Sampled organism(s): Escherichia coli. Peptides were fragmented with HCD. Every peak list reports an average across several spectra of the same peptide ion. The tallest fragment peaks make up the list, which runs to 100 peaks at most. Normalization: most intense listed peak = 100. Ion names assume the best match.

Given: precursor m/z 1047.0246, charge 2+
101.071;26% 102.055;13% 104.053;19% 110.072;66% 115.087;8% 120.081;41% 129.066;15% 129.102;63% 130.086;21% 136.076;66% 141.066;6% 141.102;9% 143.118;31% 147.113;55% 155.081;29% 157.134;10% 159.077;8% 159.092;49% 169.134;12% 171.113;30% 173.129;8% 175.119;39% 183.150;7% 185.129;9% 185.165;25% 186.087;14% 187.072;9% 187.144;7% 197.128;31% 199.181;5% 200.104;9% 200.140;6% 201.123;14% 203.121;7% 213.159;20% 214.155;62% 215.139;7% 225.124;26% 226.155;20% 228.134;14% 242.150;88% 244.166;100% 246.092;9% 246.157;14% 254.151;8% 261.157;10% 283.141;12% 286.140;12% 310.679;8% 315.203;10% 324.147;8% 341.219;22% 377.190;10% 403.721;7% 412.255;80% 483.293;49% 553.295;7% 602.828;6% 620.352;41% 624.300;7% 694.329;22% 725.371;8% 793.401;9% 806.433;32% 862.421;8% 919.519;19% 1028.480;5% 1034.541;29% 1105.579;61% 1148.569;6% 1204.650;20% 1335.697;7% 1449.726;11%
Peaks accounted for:
mz,ion
147.11,y1+
244.17,y2+
315.20,y3+
412.26,y4+
483.29,y5+
620.35,y6+
806.43,y7+
919.52,y8+
1034.54,y9+
1105.58,y10+
553.30,y10++
1204.65,y11+
602.83,y11++
1335.70,y12+
1449.73,y13+
725.37,y13++
129.10,y1-H2O+
130.09,y1-NH3+
226.16,y2-H2O+
201.12,a2+
143.12,int. VA-CO
159.08,int. AD-CO
171.11,int. VA
187.07,int. AD
246.09,int. NM
286.14,int. VAD
324.15,int. WH
377.19,int. HAPA
104.05,immonium M
110.07,immonium H
159.09,immonium W
Top candidate: DLRC[Carbamidomethyl]VNMVADLWHAPAPK
Assignment confidence: very high
Modifications: carbamidomethylation on C4; Formula: C92H145N27O25S2; Monoisotopic mass: 2092.0346 Da; Intensity explained: 54%; Bond coverage: 13 of 17; Order taken from the database: D1-V5